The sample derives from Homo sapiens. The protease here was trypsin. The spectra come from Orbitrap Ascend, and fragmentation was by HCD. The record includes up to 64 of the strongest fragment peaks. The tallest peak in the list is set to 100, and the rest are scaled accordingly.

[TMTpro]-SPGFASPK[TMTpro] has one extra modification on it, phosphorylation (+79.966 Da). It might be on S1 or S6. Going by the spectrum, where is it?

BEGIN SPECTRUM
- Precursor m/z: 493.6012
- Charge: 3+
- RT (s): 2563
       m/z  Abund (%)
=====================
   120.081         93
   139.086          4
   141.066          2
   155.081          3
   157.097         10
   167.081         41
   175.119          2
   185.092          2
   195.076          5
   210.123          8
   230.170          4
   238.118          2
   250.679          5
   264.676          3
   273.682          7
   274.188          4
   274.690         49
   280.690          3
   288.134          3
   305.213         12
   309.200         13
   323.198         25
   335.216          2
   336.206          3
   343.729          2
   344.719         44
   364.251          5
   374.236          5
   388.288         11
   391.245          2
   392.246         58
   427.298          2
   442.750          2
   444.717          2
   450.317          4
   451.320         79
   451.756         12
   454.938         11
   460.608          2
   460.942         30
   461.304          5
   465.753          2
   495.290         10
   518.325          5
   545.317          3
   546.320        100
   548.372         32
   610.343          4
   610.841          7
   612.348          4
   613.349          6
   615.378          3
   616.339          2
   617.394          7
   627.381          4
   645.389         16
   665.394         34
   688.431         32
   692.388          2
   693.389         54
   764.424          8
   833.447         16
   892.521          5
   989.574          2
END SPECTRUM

With the modification on S6 there is a fit to b1 at 392.246, b3 at 546.320 and b4 at 693.389; with it on S1 there is not. The site is S6, that is, [TMTpro]-SPGFAS[Phospho]PK[TMTpro].

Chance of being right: 99%
Assigned peaks:
120.081: F immonium
155.081: int(PG)
274.690: y2^2+
305.213: intact tag
309.200: y3-H3PO4^2+
344.719: y4-H3PO4^2+
364.251: a1
392.246: b1
451.320: y1
460.942: precursor-H3PO4^3+
461.304: a2
495.290: y7-H3PO4^2+
518.325: a3
546.320: b3
548.372: y2
617.394: y3-H3PO4
665.394: a4
688.431: y4-H3PO4
693.389: b4
764.424: b5
833.447: b6-H3PO4
892.521: y6-H3PO4
989.574: y7-H3PO4